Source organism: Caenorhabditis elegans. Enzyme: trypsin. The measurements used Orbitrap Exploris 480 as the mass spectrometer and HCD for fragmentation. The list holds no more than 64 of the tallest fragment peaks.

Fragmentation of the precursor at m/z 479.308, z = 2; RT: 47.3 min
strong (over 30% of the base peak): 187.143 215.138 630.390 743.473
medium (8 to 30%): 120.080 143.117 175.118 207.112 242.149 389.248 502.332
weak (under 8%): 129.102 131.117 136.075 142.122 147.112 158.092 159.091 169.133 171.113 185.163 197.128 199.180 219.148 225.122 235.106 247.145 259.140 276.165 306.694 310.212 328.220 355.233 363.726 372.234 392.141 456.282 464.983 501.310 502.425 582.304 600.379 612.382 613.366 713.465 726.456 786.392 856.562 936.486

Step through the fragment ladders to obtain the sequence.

The neutral mass is 956.601 Da for the 2+ precursor at m/z 479.308.

y ions read from the C-terminal end; the starting point is water plus a proton (19.018):
y1 175.118: +156.100 = R
y2 276.165: +101.047 = T
y3 389.248: +113.083 = L/I
y4 502.332: +113.084 = L/I
y5 630.390: +128.058 = Q
y6 743.473: +113.083 = L/I
y7 856.562: +113.089 = L/I
Subtract the last y ion from the whole peptide (MH+): 101.05 = T

For the b series, read from the N-terminus and start from a proton (1.007):
b2 215.138: +214.131 = a mass that would fit L/I + T
b3 328.220: +113.082 = L/I
b4 456.282: +128.062 = Q

The match is TLLQIITR (calculated mass 956.602 Da). The masses do not tell L from I, so that choice is not read from the ladders.

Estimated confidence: almost certain
Annotation:
y(1)-NH3	158.09
y(1)	175.12
a(2)	187.14
b(2)-H2O	197.13
b(2)	215.14
internal-LQ	242.15
y(2)-NH3	259.14
y(2)	276.17
y(5)-H2O^2	306.69
b(3)-H2O	310.21
b(3)	328.22
internal-LLQ	355.23
y(6)-NH3^2	363.73
y(3)	389.25
b(4)	456.28
y(4)	502.33
y(5)-H2O	612.38
y(5)-NH3	613.37
y(5)	630.39
y(6)	743.47
y(7)	856.56